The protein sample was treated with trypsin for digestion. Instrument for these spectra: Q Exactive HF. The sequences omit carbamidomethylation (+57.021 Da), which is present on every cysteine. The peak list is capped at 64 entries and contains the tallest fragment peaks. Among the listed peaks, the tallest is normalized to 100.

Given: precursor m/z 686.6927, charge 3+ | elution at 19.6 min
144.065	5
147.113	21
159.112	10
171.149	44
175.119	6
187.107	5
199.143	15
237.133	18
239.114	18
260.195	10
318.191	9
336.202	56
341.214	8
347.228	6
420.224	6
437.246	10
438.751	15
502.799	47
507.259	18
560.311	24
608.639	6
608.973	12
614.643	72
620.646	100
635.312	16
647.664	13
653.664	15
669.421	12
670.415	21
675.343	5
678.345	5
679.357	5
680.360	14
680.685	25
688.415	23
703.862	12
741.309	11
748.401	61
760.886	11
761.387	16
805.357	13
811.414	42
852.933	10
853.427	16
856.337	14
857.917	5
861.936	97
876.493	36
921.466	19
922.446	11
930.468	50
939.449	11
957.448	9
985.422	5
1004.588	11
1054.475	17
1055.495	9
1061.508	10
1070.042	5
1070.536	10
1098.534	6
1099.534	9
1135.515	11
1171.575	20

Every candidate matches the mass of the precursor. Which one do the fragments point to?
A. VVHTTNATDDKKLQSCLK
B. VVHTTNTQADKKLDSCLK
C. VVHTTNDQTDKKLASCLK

A, peptide VVHTTNATDDKKLQSCLK. Matched b and y ion counts: 21 for A, 12 for B and 12 for C.

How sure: 99%
Peaks accounted for: 147.11: y1 | 171.15: a2 | 199.14: b2 | 237.13: int VH | 239.11: int HT | 260.20: y2 | 318.19: b3-H2O | 336.20: b3 | 420.22: y3 | 437.25: b4 | 438.75: y7++ | 502.80: y8++ | 507.26: y4 | 560.31: y9++ | 620.65: y16+++ | 635.31: y5 | 653.66: y17+++ | 680.69: precursor-H2O+++ | 703.86: y12++ | 748.40: y6 | 760.89: y13++ | 761.39: y13++ isotope | 811.41: y14++ | 852.93: y15-H2O++ | 853.43: y15-NH3++ | 861.94: y15++ | 876.49: y7 | 921.47: y16-H2O++ | 930.47: y16++ | 939.45: b9 | 1004.59: y8 | 1054.48: b10